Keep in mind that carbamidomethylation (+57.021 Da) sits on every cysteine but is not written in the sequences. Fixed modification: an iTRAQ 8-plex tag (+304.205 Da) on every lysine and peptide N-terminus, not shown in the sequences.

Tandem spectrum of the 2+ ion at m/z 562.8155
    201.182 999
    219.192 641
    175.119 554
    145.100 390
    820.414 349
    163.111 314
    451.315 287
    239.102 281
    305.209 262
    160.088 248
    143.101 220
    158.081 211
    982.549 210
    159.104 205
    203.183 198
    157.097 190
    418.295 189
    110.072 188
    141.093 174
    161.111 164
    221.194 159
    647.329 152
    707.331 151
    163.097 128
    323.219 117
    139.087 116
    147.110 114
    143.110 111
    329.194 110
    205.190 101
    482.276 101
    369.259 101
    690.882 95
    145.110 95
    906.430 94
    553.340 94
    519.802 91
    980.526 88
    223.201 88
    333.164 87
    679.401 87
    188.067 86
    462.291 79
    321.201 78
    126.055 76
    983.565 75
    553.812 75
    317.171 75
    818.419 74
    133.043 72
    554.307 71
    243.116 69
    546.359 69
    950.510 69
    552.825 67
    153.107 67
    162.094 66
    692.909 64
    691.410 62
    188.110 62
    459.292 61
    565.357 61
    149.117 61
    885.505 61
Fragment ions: y1 at 175.119; b1 at 418.295; y6 at 707.331; prec-H2O++ at 553.812; prec-NH3++ at 554.307; b2 at 546.359; b6 at 950.510
Candidate: LQSTTDR
P(correct): 0.80
Observed mass: 1123.616 Da

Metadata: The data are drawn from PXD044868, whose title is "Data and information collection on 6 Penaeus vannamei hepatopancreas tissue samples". The biological source of the sample is Penaeus vannamei. Sample details: material: hepatopancreas; treatment: white spot syndrome virus infection; time: 12 h post infection. Cleavage enzyme: trypsin. Mass spectrometer: Q Exactive HF.